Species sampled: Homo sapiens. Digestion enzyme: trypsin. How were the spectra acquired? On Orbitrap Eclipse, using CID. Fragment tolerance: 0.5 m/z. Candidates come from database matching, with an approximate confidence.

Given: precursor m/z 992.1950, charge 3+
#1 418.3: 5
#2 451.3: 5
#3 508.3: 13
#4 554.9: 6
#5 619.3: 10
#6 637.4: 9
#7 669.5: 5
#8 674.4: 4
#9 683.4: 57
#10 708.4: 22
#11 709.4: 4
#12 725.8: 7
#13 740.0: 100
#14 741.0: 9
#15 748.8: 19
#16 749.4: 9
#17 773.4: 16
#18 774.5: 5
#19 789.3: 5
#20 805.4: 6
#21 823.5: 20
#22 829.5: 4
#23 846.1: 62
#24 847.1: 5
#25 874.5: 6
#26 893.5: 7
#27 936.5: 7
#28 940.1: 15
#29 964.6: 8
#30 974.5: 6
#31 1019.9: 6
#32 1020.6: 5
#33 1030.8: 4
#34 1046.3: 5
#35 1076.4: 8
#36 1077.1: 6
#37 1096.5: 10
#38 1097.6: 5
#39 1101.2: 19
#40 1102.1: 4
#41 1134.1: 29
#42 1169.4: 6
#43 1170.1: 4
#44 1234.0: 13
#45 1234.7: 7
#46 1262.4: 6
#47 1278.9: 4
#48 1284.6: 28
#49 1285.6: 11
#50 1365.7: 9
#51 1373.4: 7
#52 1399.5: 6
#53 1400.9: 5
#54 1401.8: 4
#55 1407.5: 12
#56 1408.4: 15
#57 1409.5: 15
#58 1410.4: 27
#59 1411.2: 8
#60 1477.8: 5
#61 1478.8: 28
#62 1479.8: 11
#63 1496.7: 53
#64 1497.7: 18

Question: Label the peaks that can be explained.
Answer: 451.3 = y1 +K[TMTpro], 508.3 = y2 +G, 637.4 = y3 +E, 708.4 = y4 +A, 823.5 = y5 +D, 936.5 = y6 +I, 1096.5 = y7 +C[Carbamidomethyl], 1284.6 = y9 +GM, 1399.5 = y10 +D, 1496.7 = y11 +P, 748.8 = y11²⁺, 418.3 = b1 +[TMTpro]-L, 554.9 = b4²⁺ +EK[TMTpro]E, 1365.7 = b6 +EQ, 683.4 = b6²⁺, 1478.8 = b7 +I, 846.1 = b9²⁺ +PD, 874.5 = b10²⁺ +G, 940.1 = b11²⁺ +M, 1134.1 = b14²⁺ +C[Carbamidomethyl]ID, 1234.0 = b16²⁺ +AE, 619.3 = b5²⁺ or y3-H2O, 740.0 = b7²⁺ or y11-H2O²⁺, 709.4 = y4 iso1, 1097.6 = y7 iso1, 1285.6 = y9 iso1, 1479.8 = b7 iso1, 1497.7 = y11 iso1

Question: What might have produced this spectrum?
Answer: [TMTpro]-LEK[TMTpro]EEQIPDGMC[Carbamidomethyl]IDAEGK[TMTpro] - very strong, 99%

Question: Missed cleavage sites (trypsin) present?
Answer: It contains 1, located after K3.

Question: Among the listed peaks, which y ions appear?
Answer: y1, y2, y3, y4, y5, y6, y7, y9, y10 and y11.

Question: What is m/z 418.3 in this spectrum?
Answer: The identity of the m/z 418.3 peak is b1: the first residue (L), charge 1+.